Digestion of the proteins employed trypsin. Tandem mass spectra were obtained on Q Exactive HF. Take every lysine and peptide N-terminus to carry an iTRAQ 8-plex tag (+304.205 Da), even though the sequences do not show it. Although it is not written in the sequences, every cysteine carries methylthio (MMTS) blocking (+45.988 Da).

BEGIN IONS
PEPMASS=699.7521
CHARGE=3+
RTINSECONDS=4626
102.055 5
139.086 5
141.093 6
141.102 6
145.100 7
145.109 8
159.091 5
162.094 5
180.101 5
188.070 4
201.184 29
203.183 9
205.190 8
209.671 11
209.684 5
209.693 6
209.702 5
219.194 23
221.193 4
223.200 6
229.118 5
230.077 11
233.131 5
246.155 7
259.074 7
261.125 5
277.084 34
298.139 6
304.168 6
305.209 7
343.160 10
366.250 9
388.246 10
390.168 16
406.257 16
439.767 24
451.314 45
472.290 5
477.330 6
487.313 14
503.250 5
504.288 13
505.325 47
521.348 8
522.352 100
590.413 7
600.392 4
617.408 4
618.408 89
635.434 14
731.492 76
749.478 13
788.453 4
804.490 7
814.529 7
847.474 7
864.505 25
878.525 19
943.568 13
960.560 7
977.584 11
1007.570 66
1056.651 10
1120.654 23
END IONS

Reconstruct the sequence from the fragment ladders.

The precursor appears at m/z 699.7521 with charge 3+; its neutral mass is 2096.234 Da.

y series, read from the C-terminus, starting from water plus a proton (19.018):
y1 451.314: +432.296 = K(+304.21)
y2 522.352: +71.038 = A
y3 635.434: +113.082 = L/I
y5 864.505: +229.071 = a gap (could be D + N, in either order)
y6 977.584: +113.079 = L/I
Whole peptide (MH+) minus the last y ion: 1119.66 = residues not identified by this step

b ladder as read from the N-terminus, with a proton (1.007) as the base:
b1 406.257: +405.250 = T with the terminal +304.21
b2 505.325: +99.068 = V
b3 618.408: +113.083 = L/I
b4 731.492: +113.084 = L/I
b5 878.525: +147.033 = M(+15.99)
b6 1007.570: +129.045 = E
b7 1120.654: +113.084 = L/I

So far the sequence reads TVLLM[+15.9949]ELL<229.071>LAK, with masses in place of the unread parts. Any L could be I.

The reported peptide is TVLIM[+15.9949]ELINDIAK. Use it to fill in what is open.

229.071 Da is ND, whose residues add up to 229.070.
Total: 2096.238 Da calculated, 2096.234 Da from the precursor.

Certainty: very high, 99%
Fragment matches: 522.35 -> y2, 618.41 -> b3, 731.49 -> b4, 1007.57 -> b6, 505.33 -> b2, 451.31 -> y1, 277.08 -> int(M[+15.9949]E), 864.51 -> y5, 1120.65 -> b7, 878.53 -> b5, 390.17 -> int(IM[+15.9949]E), 406.26 -> b1, 487.31 -> b2-H2O, 635.43 -> y3, 943.57 -> b6-CH4SO, 230.08 -> int(ND), 977.58 -> y6, 1056.65 -> b7-CH4SO, 343.16 -> int(IND), 259.07 -> int(M[+15.9949]E-H2O), 847.47 -> y5-NH3, 305.21 -> whole tag, 814.53 -> b5-CH4SO, 590.41 -> a3, 960.56 -> y6-NH3, 477.33 -> a2, 503.25 -> int(LIM[+15.9949]E), 102.06 -> imm. E, 261.13 -> int(IM[+15.9949]), 229.12 -> int(DI), 233.13 -> int(IM[+15.9949]-CO), 788.45 -> y11-NH3²⁺, 600.39 -> b3-H2O